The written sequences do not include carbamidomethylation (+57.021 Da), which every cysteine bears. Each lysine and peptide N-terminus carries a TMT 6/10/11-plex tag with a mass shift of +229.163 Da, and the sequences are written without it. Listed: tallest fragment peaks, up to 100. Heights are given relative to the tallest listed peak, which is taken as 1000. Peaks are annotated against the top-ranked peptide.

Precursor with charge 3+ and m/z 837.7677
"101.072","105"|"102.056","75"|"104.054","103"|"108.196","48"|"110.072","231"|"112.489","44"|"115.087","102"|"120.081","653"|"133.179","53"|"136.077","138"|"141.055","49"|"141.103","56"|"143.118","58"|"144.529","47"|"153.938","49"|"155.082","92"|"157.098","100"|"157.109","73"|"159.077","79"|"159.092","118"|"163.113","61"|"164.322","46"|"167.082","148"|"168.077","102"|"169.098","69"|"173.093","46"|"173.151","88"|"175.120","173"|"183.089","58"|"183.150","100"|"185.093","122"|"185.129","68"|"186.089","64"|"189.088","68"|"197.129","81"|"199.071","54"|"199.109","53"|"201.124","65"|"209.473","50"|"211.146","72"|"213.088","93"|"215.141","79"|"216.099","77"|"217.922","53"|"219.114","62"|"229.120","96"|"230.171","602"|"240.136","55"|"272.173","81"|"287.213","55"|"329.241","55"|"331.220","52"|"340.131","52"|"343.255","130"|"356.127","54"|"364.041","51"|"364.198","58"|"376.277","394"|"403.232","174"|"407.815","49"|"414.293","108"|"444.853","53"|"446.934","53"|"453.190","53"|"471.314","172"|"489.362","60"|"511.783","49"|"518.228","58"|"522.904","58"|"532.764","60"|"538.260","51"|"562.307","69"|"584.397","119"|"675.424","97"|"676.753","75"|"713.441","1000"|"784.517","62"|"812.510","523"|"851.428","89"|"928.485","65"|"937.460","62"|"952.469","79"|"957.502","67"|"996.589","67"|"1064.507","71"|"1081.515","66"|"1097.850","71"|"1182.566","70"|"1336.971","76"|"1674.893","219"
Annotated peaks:
| m/z | ion |
|---|---|
| 403.232 | y(3) |
| 851.428 | y(7) |
| 952.469 | y(8) |
| 1081.515 | y(9) |
| 1182.566 | y(10) |
| 343.255 | b(1) |
| 414.293 | b(2) |
| 471.314 | b(3) |
| 584.397 | b(4) |
| 713.441 | b(5) |
| 812.510 | b(6) |
| 996.589 | b(8) |
| 784.517 | a(6) |
| 518.228 | internal PSFAD |
| 102.056 | imm(E) |
| 120.081 | imm(F) |
| 230.171 | whole tag |
Peptide: LAGIEVPSFADTETTFAELRD (confidence 99%)
Error: +2.8 ppm; Explained intensity: 41%; Backbone bonds with an ion: 12 of 20; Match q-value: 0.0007; Measured neutral mass: 2510.281 Da; Specificity: one end was not made by the enzyme; Order not shown by the fragments: P7-S8, F9-D11, T15-E18, L19-D21

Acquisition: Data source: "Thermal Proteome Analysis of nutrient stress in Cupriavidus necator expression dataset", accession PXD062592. The sample is from Cupriavidus necator H16. Sample details: strain: H16; material: cells. Protein cleavage by trypsin. MS/MS acquired on Q Exactive. Peaks come from MaxQuant's processed lists, in which most multiply charged fragments are given as 1+.